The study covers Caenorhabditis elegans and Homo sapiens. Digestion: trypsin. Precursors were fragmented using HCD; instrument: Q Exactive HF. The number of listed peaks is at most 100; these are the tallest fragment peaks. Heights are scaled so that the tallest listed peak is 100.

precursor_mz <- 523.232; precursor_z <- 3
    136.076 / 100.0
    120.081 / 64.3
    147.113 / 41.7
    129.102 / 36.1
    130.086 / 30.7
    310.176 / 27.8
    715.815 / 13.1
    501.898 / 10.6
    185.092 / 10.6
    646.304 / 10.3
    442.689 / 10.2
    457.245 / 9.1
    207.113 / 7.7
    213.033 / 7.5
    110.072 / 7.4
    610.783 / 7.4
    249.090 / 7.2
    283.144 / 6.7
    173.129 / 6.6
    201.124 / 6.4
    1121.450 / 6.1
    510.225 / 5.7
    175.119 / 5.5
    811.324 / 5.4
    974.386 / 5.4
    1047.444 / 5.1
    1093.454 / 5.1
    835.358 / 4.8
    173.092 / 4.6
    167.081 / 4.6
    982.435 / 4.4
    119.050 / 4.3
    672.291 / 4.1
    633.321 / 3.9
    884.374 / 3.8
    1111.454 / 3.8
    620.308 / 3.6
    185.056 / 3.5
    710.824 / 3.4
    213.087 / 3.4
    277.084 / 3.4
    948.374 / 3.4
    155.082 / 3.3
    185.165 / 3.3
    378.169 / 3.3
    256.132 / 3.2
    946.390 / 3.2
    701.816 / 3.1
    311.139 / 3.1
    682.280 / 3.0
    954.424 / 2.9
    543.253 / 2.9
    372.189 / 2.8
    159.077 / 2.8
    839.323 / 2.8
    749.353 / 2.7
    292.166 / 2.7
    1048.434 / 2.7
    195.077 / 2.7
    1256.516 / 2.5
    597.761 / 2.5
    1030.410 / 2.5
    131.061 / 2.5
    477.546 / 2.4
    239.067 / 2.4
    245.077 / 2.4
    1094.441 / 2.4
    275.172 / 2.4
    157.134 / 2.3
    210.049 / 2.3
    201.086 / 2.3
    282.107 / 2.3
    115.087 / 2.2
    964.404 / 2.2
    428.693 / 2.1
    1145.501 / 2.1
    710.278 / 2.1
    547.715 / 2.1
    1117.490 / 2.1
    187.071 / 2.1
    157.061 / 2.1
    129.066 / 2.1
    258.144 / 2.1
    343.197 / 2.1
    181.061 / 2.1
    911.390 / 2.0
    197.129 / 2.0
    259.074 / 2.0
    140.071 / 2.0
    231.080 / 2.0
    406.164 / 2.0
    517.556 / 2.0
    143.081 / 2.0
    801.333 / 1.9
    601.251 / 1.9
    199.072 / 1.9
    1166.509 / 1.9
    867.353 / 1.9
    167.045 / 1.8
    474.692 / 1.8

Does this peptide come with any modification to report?
The answer is yes: oxidation on M1.

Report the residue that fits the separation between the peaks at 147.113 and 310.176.
Gap 163.063: tyrosine (Y), residue mass 163.063.

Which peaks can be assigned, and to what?
y1 +K (147.113), y2 +Y (310.176), y3 +F (457.245), y4 +Y (620.308), y5 +E (749.353), y9(2+) (610.783), y10(2+) +A (646.304), y11(2+) +E (710.824), b2 +M[Oxidation]E (277.084), b8 (948.374), b8(2+) (474.692), y1-H2O (129.102), y1-NH3 (130.086), y2-H2O (292.166), y11-H2O(2+) (701.816), b2-CH4SO (213.087), b2-H2O (259.074), b8-CH4SO (884.374), b9-CH4SO (1047.444), b9-NH3(2+) (547.715), a2 (249.090), precursor-CH4SO(3+) (501.898), precursor-NH3(3+) (517.556), int. AA-CO (115.087), int. AA (143.081), int. EA-CO (173.092), int. EA (201.086), int. ED (245.077), int. YF-CO (283.144), int. YF (311.139), immonium F (120.081), immonium Y (136.076)

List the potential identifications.
- M[Oxidation]EAAREDEYFYK 99%

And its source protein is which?
ATPase inhibitor mai-2, mitochondrial (mai-2, O44441, Caenorhabditis elegans), residues 47 to 58.